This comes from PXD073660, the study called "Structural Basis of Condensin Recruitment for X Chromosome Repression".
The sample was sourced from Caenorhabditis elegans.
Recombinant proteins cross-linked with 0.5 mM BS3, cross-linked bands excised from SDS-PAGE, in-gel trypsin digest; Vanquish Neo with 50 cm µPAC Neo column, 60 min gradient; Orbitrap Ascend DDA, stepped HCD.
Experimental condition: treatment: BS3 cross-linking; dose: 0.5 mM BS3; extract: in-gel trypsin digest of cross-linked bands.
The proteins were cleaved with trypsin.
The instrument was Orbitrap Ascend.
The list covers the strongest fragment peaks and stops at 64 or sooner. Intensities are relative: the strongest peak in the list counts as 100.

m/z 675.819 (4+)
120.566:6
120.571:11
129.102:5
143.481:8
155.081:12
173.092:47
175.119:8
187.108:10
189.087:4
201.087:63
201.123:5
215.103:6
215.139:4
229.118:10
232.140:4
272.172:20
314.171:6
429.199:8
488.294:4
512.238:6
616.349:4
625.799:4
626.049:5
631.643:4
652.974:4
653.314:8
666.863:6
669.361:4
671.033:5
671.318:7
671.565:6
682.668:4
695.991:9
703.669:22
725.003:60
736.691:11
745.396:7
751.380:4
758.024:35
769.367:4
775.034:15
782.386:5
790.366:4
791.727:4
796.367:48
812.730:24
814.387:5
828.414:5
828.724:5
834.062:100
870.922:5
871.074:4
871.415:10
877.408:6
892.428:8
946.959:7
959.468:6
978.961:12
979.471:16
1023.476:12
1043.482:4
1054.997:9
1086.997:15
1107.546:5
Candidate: AELDVSESELKDM(+15.99)TIMM(+15.99)EQGQKR
Conf.: fairly confident
Also possible: n/a
Chemical formula: C109H186N30O43S3
Explained intensity: 71%
Backbone bonds with an ion: 14 of 22
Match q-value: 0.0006
Protein: Chromosome condensation protein dpy-27 (dpy-27, P48996)
Residues: 506-528
Taxon: Caenorhabditis elegans
Neutral mass: 2699.247 Da
Peaks accounted for: a2+ = 173.092, y1+ = 175.119, internal VS = 187.108, b2+ = 201.087, internal LD-CO = 201.123, internal DV = 215.103, internal TI = 215.139, internal LD = 229.118, b3+ = 314.171, b4+ = 429.199, y4+ = 488.294, y8++ = 512.238, y5+ = 616.349, y21++++ = 625.799, y21++++ isotope = 626.049, y16+++ = 652.974, y16+++ isotope = 653.314, precursor-H2O++++ = 671.318, precursor-NH3++++ = 671.565, y17+++ = 695.991, y18+++ = 725.003, y6+ = 745.396, y19+++ = 758.024, y13-CH4SO++ = 782.386, y20+++ = 796.367, y13++ = 814.387, y21+++ = 834.062, y14++ = 870.922, y7+ = 892.428, y16-CH4SO++ = 946.959, y8-CH4SO+ = 959.468, y16++ = 978.961, y8+ = 1023.476, y17++ = 1043.482, y18-CH4SO++ = 1054.997, y18++ = 1086.997